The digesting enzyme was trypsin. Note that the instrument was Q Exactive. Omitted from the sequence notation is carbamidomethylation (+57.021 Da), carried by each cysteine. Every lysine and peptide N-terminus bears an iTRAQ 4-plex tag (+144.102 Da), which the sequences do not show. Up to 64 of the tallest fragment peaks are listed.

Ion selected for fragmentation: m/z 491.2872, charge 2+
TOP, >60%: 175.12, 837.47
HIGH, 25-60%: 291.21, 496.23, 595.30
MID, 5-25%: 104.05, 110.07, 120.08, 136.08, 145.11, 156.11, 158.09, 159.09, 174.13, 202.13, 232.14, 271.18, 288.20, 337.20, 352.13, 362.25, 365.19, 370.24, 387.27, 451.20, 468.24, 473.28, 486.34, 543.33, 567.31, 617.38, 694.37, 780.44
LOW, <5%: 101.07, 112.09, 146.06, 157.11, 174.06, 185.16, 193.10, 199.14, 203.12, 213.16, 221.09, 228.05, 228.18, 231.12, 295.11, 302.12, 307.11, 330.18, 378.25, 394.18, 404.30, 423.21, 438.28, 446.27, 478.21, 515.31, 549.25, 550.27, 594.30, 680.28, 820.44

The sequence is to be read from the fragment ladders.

A precursor at m/z 491.2872 with charge 2+ means a neutral mass of 980.560 Da.

y series, read from the C-terminus, starting from water plus a proton (19.018):
y1 175.12: +156.10 = R
y2 288.20: +113.08 = L/I
y3 387.27: +99.07 = V
y4 486.34: +99.07 = V
y5 617.38: +131.04 = M
y6 780.44: +163.06 = Y
Taking the last y ion from MH+ leaves 201.13 = G with the terminal +144.10

The b ions, taken from the N-terminus, build up from a proton (1.007):
b1 202.13: +201.12 = G with the terminal +144.10
b2 365.19: +163.06 = Y
b3 496.23: +131.04 = M
b4 595.30: +99.07 = V
b5 694.37: +99.07 = V
From the last b ion to the whole peptide (MH+ - H2O): 269.19 = perhaps L/I + R (order unknown)

The matched sequence, GYMVVLR, has a theoretical mass of 980.560 Da. These steps cannot tell L from I.

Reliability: 0.99
Annotated peaks: Imm-M at 104.05 | Imm-R-NH3 at 112.09 | Imm-Y at 136.08 | whole tag at 145.11 | y1-H2O at 157.11 | y1-NH3 at 158.09 | y1 at 175.12 | int VL-CO at 185.16 | int VV at 199.14 | b1 at 202.13 | int MV-CO at 203.12 | int VL at 213.16 | int MV at 231.12 | y2-NH3 at 271.18 | y2 at 288.20 | int YM at 295.11 | int MVV at 330.18 | a2 at 337.20 | b2 at 365.19 | y3-NH3 at 370.24 | y3 at 387.27 | int YMV at 394.18 | a3 at 468.24 | y4 at 486.34 | b3 at 496.23 | a4 at 567.31 | b4 at 595.30 | y5 at 617.38 | b5 at 694.37 | y6 at 780.44